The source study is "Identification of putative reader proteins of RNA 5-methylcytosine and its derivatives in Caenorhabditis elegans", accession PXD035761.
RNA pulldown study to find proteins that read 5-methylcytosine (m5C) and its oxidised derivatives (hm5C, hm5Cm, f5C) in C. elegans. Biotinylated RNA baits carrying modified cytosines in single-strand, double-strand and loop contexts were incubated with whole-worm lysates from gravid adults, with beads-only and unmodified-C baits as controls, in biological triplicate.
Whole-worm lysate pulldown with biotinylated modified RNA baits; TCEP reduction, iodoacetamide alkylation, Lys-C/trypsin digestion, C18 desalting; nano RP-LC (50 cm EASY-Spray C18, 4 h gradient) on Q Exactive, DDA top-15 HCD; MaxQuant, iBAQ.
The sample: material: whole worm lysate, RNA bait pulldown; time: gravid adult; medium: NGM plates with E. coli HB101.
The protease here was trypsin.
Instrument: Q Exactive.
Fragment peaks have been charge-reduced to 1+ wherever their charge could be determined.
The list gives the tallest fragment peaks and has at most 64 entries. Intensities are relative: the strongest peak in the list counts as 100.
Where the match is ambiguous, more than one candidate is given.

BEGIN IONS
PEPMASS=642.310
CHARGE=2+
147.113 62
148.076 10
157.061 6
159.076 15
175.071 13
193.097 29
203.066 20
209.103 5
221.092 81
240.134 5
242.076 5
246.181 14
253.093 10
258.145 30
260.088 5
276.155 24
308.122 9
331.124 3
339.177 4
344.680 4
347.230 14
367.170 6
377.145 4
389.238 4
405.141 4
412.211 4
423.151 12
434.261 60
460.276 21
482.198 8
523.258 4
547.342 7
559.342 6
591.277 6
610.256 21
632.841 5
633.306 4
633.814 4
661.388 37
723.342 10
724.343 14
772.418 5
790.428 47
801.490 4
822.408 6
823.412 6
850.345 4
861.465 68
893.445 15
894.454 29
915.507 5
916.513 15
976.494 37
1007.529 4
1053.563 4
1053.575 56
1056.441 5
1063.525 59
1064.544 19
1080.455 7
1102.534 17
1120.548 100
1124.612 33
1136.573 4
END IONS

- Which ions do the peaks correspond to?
  147.113 [y1 +K], 246.181 [y2 +V], 347.230 [y3 +T], 434.261 [y4 +S], 547.342 [y5 +I], 661.388 [y6 +N], 790.428 [y7 +E], 861.465 [y8 +A], 976.494 [y9 +D], 1063.525 [y10 +S], 1120.548 [y11 +G], 221.092 [b2 +YG], 308.122 [b3 +S], 423.151 [b4 +D], 772.418 [y7-H2O], 523.258 [y10-H2O++], 1102.534 [y11-H2O], 405.141 [b4-H2O], 193.097 [a2], 633.306 [precursor-H2O++], 175.071 [int SD-CO], 203.066 [int SD], 242.076 [int GSD-H2O], 260.088 [int GSD], 331.124 [int GSDA]

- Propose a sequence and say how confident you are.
  YGSDAENISTVK
Estimated probability: 99%

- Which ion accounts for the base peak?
  mz=1120.548; ion=y11; description=the last 11 residues (GSDAENISTVK), charge 1+

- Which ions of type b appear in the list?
  b2, b3 and b4.

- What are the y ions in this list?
  y1, y2, y3, y4, y5, y6, y7, y8, y9, y10 and y11.